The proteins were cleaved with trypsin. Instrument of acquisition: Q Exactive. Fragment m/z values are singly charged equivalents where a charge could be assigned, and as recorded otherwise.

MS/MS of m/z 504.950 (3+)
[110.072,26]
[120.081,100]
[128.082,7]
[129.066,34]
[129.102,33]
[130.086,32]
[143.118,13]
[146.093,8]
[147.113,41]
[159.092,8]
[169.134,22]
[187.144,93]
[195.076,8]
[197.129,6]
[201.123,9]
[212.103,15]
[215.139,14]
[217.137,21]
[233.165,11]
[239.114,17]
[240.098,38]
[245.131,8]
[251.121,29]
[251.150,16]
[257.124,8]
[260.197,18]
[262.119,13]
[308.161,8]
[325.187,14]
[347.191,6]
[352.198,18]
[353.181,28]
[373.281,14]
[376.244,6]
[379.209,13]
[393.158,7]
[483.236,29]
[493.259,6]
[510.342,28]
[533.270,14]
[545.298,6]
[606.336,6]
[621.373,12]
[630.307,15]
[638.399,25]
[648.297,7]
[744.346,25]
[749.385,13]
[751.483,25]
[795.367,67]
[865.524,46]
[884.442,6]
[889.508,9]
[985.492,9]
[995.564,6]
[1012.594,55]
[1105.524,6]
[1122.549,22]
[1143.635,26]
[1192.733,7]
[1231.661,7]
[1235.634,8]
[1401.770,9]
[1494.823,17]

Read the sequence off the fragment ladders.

With a charge of 3+, the precursor at m/z 504.950 amounts to 1511.828 Da as a neutral molecule.

The y ladder begins at 19.018 (water plus a proton) and is read from the C-terminus:
y1 147.113: +128.095 = K
y2 260.197: +113.084 = L/I
y3 373.281: +113.084 = L/I
y4 510.342: +137.061 = H
y5 638.399: +128.057 = Q
y6 751.483: +113.084 = L/I
y7 865.524: +114.041 = N
y8 1012.594: +147.070 = F
y9 1143.635: +131.041 = M
Spacing between the final y ion and MH+: 369.20 = a gap (residues unknown)

So far the sequence reads {369.20}MFNLQHLLK, with masses in place of the unread parts. Mass does not tell L from I, so L stands for either.

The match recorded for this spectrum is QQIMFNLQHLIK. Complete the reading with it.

The gap of 369.20 is QQI, calculated 369.201.
The whole peptide comes to 1511.828 Da, against 1511.828 measured.

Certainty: very high
Peaks accounted for: 147.113 = y1 | 260.197 = y2 | 373.281 = y3 | 187.144 = y3++ | 510.342 = y4 | 638.399 = y5 | 751.483 = y6 | 376.244 = y6++ | 865.524 = y7 | 1012.594 = y8 | 1143.635 = y9 | 257.124 = b2 | 129.102 = y1-H2O | 130.086 = y1-NH3 | 621.373 = y5-NH3 | 995.564 = y8-NH3 | 239.114 = b2-H2O | 240.098 = b2-NH3 | 352.198 = b3-H2O | 353.181 = b3-NH3 | 483.236 = b4-H2O | 630.307 = b5-H2O | 744.346 = b6-H2O | 985.492 = b8-H2O | 1122.549 = b9-H2O | 1235.634 = b10-H2O | 217.137 = int IM-CO | 245.131 = int IM | 251.150 = int HL | 262.119 = int FN | 379.209 = int LQH | 393.158 = int MFN | 110.072 = Imm-H | 120.081 = Imm-F